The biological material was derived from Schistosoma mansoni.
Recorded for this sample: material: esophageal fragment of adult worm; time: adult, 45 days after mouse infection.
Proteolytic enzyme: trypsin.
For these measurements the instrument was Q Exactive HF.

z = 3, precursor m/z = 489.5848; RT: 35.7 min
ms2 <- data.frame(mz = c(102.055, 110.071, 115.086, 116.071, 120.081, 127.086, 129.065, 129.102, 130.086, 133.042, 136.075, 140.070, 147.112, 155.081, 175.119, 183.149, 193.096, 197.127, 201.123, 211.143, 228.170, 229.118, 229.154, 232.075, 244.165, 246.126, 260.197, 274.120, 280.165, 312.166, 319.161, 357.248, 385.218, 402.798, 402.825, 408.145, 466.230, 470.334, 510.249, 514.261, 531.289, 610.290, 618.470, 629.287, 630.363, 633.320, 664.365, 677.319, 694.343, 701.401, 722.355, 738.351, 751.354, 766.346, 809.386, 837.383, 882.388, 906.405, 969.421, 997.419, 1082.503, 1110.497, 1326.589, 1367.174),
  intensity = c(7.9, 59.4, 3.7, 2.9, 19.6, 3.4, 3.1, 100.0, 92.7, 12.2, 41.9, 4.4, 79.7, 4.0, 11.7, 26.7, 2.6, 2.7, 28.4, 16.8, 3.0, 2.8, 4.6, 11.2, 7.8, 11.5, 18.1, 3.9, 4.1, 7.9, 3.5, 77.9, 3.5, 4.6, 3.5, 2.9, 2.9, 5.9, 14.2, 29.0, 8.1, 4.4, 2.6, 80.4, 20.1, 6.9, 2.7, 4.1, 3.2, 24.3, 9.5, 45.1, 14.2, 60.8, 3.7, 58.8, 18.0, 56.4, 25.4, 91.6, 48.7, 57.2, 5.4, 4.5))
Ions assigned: y1 +K 147.112, y2 +L 260.197, y3 +P 357.248, y4 +I 470.334, y5 +C[Carbamidomethyl] 630.363, y6 +A 701.401, b2 +DL 229.118, b3 +R 385.218, b4 +E 514.261, b5 +D 629.287, b6 +H 766.346, b7 +A 837.383, b8 +C[Carbamidomethyl] 997.419, b9 +I 1110.497, y1-H2O 129.102, y1-NH3 130.086, a2 201.123, a6 738.351, a7 809.386, a8 969.421, a9 1082.503, IP-CO internal 183.149, IP internal 211.143, AC[Carbamidomethyl] internal 232.075, C[Carbamidomethyl]I-CO internal 246.126, C[Carbamidomethyl]I internal 274.120, immonium E 102.055, immonium H 110.071, immonium C(cam) 133.042
Possible identities:
- DLREDHAC[Carbamidomethyl]IPLK (99%)
PTMs: carbamidomethylation on C8; Molecular formula: C62H103N19O20S; Error: -1.5 ppm; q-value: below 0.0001; Observed mass: 1465.733 Da